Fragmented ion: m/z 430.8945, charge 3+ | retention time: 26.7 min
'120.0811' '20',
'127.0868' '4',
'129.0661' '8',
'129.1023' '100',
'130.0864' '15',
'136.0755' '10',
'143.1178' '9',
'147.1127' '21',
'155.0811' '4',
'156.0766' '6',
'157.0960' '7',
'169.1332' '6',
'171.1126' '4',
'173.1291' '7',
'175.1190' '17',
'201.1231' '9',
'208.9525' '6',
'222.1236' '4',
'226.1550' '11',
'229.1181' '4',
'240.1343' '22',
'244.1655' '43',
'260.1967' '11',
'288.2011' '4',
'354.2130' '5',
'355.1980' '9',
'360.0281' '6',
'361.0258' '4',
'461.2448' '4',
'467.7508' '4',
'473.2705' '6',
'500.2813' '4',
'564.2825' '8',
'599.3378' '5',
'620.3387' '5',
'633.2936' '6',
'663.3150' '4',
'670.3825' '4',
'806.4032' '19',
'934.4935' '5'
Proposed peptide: AGVEKGEFTQPK, 99%
Mods: none
Molecular formula: C57H91N15O19
Calculated monoisotopic mass: 1289.6616 Da
Error: +0.1 ppm
Cleavages seen: 7 of 11
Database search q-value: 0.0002
Precursor neutral mass: 1289.662 Da
Peak assignments: {"y(1)+": 147.1127, "y(2)+": 244.1655, "y(4)+": 473.2705, "y(5)+": 620.3387, "y(7)+": 806.4032, "y(8)+": 934.4935, "y(8)++": 467.7508, "b(2)+": 129.0661, "y(1)-H2O+": 129.1023, "y(1)-NH3+": 130.0864, "y(2)-H2O+": 226.1550, "y(3)-H2O+": 354.2130, "y(3)-NH3+": 355.1980, "F immonium": 120.0811}

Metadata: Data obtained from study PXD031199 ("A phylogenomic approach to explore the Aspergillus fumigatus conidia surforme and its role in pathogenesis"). Enzymatic digestion was performed using trypsin. The instrument in this experiment was Q Exactive HF.